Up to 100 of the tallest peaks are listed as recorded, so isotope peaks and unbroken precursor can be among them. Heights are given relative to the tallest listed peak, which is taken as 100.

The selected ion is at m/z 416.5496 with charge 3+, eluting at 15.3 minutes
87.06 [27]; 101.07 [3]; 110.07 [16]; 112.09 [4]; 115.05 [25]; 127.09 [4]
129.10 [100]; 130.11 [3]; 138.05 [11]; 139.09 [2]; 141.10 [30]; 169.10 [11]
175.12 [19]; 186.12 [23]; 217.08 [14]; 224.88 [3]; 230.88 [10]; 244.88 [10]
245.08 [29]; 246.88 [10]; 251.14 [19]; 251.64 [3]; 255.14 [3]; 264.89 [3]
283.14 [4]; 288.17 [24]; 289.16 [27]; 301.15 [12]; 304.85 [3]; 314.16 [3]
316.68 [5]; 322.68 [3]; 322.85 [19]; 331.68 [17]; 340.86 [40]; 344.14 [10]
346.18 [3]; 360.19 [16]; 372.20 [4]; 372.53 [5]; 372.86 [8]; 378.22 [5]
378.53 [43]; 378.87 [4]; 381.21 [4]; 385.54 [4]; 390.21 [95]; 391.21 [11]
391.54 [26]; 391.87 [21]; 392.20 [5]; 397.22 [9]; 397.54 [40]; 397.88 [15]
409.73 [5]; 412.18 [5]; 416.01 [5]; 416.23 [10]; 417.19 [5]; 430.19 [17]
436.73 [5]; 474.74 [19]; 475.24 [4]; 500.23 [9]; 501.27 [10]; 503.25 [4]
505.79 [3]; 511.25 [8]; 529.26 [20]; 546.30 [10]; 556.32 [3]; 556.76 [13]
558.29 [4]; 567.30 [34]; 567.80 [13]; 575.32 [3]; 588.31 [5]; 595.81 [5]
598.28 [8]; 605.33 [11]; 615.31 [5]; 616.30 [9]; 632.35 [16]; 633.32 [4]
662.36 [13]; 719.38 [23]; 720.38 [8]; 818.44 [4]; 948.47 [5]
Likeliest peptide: GKDEVSK[+114.0429]TNR - 99%
Mods: a diglycine remnant of ubiquitin on K7; Precursor mass error: +0.3 ppm; Intensity explained: 39%; Cleavages seen: 9 of 9; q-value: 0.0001; Protein: tRNA (32-2'-O)-methyltransferase regulator THADA (Thada, A8C756); Protein positions: 1261-1270; Species: Mus musculus
Matched peaks: immonium N = 87.06; immonium R-NH3 = 112.09; b2-NH3 = 169.10; y1 = 175.12; b2 = 186.12; b3-H2O = 283.14; y2 = 289.16; b3 = 301.15; y4++ = 316.68; int(DEV) = 344.14; y5++ = 360.19; y3-H2O = 372.20; y3 = 390.21; y3 iso1 = 391.21; y9+++ = 397.54; y9+++ iso1 = 397.88; y6++ = 409.73; b4-H2O = 412.18; b4 = 430.19; a5 = 501.27; b5-H2O = 511.25; b5 = 529.26; int(EVSK[+114.0429]) = 558.29; y9++ = 595.81; b6-H2O = 598.28; y4-NH3 = 615.31; b6 = 616.30; y4 = 632.35; y5 = 719.38; y5 iso1 = 720.38; y6 = 818.44

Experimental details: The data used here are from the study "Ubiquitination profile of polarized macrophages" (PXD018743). Species sampled: Mus musculus. Sample conditions: material: macrophages; treatment: interleukin-4; extract: K-ε-GG ubiquitin remnant peptide enrichment. Digestion protease: trypsin. Which instrument and fragmentation? Q Exactive and HCD.